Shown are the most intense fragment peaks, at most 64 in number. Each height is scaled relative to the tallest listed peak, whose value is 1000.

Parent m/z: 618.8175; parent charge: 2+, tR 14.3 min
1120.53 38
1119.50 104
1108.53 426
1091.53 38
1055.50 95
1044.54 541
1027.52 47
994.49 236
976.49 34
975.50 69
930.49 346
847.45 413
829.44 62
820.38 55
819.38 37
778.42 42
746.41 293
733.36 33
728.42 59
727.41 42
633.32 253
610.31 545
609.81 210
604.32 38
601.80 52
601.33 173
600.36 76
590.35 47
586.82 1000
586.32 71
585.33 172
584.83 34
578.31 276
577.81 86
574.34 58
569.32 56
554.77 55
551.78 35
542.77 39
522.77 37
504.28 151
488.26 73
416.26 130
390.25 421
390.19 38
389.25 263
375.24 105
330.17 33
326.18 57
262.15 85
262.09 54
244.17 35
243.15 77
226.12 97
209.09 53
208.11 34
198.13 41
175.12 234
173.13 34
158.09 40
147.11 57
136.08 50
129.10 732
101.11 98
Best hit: KNM(ox)TLEELSR
Confidence in the match: possible
Runners-up: KNM(ox)TIEELSR (possible)
The I/L forms fit the peaks equally well.
Observed mass: 1235.620 Da
Peak identities (best match): a(1)+ at 101.11, y(1)-NH3+ at 158.09, y(1)+ at 175.12, b(2)-NH3+ at 226.12, b(2)+ at 243.15, y(2)+ at 262.15, b(3)-CH4SO+ at 326.18, internal ELS at 330.17, y(3)+ at 375.24, b(3)+ at 390.19, y(4)+ at 504.28, y(9)-CH4SO++ at 522.77, y(9)++ at 554.77, precursor-CH4SO++ at 586.82, b(5)+ at 604.32, precursor-H2O++ at 609.81, precursor-NH3++ at 610.31, y(5)+ at 633.32, b(6)+ at 733.36, y(6)+ at 746.41, y(7)-H2O+ at 829.44, y(7)+ at 847.45, y(8)-CH4SO+ at 930.49, y(8)-H2O+ at 976.49, y(8)+ at 994.49, y(9)-CH4SO+ at 1044.54, y(9)+ at 1108.53

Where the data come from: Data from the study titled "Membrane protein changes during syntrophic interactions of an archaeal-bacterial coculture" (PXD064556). Species in the dataset: Nitratidesulfovibrio vulgaris str. Hildenborough and Methanococcus maripaludis S2. Conditions of this sample: treatment: monoculture; material: whole cells; medium: CCMA medium, anaerobic, 37 °C; time: stationary phase. Proteolysis: trypsin. Mass spectrometer: Orbitrap Exploris 480. Fragmentation method: HCD.